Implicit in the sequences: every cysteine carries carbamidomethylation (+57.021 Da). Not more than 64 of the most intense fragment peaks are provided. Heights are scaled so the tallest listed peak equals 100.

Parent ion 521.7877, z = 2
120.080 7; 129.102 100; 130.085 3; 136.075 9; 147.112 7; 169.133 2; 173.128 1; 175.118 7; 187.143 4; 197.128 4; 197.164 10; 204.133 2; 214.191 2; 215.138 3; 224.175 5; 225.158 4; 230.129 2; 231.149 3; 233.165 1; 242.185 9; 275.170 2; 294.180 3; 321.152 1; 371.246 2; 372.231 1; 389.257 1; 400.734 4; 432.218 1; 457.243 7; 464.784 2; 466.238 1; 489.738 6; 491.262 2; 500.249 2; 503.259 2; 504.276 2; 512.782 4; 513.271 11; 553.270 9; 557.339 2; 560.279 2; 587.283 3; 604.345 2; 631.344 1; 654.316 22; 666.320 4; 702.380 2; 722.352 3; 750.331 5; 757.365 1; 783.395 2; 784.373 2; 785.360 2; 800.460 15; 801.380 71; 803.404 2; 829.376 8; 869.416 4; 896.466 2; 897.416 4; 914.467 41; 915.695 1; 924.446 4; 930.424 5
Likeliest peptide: KLFTSQYR
ID confidence: almost certain, 99%
Calculated mass: 1041.5607 Da; Precursor error: +0.1 ppm; Explained intensity: 45%; Neutral mass: 1041.561 Da; Residues the ladder does not order: Q6-Y7
Labelled peaks:
y6+ 801.38
y7+ 914.47
y5+ 654.32
parent-NH3++ 513.27
b2+ 242.19
imm(Y) 136.08
y4+ 553.27
y1+ 175.12
imm(F) 120.08
b2-H2O+ 224.18
parent-H2O++ 512.78
b2-NH3+ 225.16
b3-H2O+ 371.25
a2+ 214.19
b3+ 389.26
y3+ 466.24
y2-NH3+ 321.15

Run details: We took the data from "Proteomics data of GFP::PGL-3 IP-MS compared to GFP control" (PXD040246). The sample under study is from Caenorhabditis elegans. The sample: material: embryos; treatment: heat stress (26 °C); extract: GFP-Trap immunoprecipitation. Protease: trypsin. Spectra were recorded on Orbitrap Exploris 480 using HCD fragmentation.